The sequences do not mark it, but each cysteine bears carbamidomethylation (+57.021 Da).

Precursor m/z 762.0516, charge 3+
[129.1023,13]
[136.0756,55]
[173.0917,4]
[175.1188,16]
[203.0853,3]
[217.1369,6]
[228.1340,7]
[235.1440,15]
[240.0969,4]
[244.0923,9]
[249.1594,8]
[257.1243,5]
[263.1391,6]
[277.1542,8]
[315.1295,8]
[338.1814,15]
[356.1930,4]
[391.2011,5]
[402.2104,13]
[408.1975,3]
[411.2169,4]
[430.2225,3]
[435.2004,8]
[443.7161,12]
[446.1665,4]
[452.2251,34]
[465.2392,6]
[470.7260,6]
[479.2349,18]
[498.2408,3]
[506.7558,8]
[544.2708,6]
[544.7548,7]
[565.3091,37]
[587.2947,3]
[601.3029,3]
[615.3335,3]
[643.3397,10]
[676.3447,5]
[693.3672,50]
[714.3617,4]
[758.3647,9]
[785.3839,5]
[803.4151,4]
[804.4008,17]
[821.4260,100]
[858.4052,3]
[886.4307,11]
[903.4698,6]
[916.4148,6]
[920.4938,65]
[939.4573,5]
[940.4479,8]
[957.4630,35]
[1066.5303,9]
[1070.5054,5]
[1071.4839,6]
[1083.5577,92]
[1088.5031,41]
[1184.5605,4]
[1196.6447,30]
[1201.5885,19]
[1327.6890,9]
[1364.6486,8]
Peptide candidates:
  ATKENVDQAMIYVQQINYR [99%]
Modified residues: none
Precursor error: +0.5 ppm
Bonds covered: 15 of 18
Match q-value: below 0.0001
Neutral mass: 2283.133 Da
Stretches of unproven order: A1-T2, K3-N5
Labelled peaks: 821.4260 (y6); 1083.5577 (y8); 920.4938 (y7); 136.0756 (immonium Y); 693.3672 (y5); 1088.5031 (b10); 565.3091 (y4); 957.4630 (b9); 452.2251 (y3); 1196.6447 (y9); 1201.5885 (b11); 479.2349 (b9++); 804.4008 (y6-NH3); 175.1188 (y1); 235.1440 (int YV-CO); 338.1814 (y2); 443.7161 (b8++); 886.4307 (b8); 643.3397 (b6); 758.3647 (b7); 1066.5303 (y8-NH3); 244.0923 (int EN); 1327.6890 (y10); 277.1542 (int IY); 1364.6486 (b12); 435.2004 (y3-NH3); 315.1295 (int DQA); 249.1594 (int IY-CO); 544.7548 (b10++); 228.1340 (int VQ); 1071.4839 (b10-NH3); 470.7260 (b9-NH3++); 903.4698 (y7-NH3); 263.1391 (int YV); 544.2708 (b5); 257.1243 (int QQ); 939.4573 (b9-H2O); 676.3447 (y5-NH3); 173.0917 (b2); 1184.5605 (b11-NH3); 446.1665 (int DQAM); 411.2169 (y6++); 356.1930 (int VQQ); 408.1975 (int MIY); 601.3029 (b11++); 203.0853 (int AM)

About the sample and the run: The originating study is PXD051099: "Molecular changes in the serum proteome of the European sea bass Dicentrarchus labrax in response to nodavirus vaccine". Organism(s): Dicentrarchus labrax. Protein cleavage by trypsin. MS instrument: Orbitrap Exploris 480.